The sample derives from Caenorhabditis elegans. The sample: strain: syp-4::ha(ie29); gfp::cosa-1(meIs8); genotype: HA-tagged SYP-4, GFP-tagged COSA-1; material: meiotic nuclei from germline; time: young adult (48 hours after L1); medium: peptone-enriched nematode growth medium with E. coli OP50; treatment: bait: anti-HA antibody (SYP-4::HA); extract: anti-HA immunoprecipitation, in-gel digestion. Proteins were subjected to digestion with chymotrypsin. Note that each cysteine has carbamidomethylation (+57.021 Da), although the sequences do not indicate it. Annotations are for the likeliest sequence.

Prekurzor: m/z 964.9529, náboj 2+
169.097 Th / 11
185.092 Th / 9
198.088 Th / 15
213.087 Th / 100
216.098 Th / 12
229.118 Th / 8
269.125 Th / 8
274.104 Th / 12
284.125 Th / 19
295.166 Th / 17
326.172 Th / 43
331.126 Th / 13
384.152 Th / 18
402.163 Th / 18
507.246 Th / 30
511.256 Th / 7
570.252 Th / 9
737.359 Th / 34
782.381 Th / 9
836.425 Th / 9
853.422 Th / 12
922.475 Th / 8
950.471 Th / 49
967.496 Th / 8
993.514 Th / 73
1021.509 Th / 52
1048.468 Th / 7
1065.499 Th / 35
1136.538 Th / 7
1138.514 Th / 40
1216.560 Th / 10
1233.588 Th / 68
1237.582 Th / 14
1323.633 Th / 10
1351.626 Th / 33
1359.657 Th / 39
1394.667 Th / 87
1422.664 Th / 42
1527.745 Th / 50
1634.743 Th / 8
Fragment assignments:
295.166,y2 +LY
507.246,y4 +PD
1359.657,y12
1527.745,y14 +PA
216.098,b3 +AGS
402.163,b5 +AD
570.252,b7 +PA
1138.514,b12
1237.582,b13 +V
1351.626,b14 +N
1422.664,b15 +A
1634.743,b17 +PD
198.088,b3-H2O
269.125,b4-H2O
384.152,b5-H2O
1323.633,a14
1394.667,a15
274.104,internal SAD
284.125,internal ADP
326.172,internal PDL
331.126,internal GSAD
Plausible peptides:
#1 AGSADPAPAREDVNAPDLY, 0.90
Precursor mass error: +0.0 ppm; Matched intensity: 51%; Protein match: Protein YIF1 (yif-1, Q2PJ77); Position in protein: 159-177; Protein's organism: Caenorhabditis elegans; Neutral mass: 1927.891 Da; Stretches of unproven order: A1-S3, A4-D5, P6-A7, P8-D12, P16-D17, L18-Y19